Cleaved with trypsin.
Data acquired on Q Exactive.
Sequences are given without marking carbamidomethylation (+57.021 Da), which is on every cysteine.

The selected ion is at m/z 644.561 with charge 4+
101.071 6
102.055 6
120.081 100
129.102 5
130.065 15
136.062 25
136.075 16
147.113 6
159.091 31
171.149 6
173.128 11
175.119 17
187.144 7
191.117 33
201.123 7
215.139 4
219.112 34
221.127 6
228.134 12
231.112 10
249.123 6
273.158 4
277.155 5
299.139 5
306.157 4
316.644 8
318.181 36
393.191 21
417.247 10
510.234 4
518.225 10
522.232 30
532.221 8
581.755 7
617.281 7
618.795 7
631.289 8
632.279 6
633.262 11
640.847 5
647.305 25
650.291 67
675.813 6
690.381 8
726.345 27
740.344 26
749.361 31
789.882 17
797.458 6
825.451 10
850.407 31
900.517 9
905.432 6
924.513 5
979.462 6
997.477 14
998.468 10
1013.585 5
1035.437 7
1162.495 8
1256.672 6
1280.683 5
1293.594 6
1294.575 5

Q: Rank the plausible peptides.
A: AFVVPHSHM[+15.9949]DVGWVFTVQESMR
Chance of being right: 98%

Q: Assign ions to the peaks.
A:
175.119  y1
306.157  y2
393.191  y3
522.232  y4
650.291  y5
749.361  y6
850.407  y7
997.477  y8
219.112  b2
318.181  b3
417.247  b4
618.795  b11 2+
1293.594  b12
647.305  b12 2+
740.344  b13 2+
789.882  b14 2+
632.279  y5-H2O
633.262  y5-NH3
316.644  y5-H2O 2+
979.462  y8-H2O
191.117  a2
173.128  int(TV-CO)
201.123  int(TV)
221.127  int(FT-CO)
228.134  int(VQ)
231.112  int(FT-H2O)
249.123  int(FT)
101.071  imm. Q
102.055  imm. E
120.081  imm. F
159.091  imm. W

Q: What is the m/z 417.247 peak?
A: m/z 417.247 is identified as b4, representing the first 4 residues (AFVV), charge 1+.

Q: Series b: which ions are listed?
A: b2, b3, b4, b11, b12, b13 and b14.

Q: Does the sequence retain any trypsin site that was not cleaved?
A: Count: 0.

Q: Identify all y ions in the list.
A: y1, y2, y3, y4, y5, y6, y7 and y8.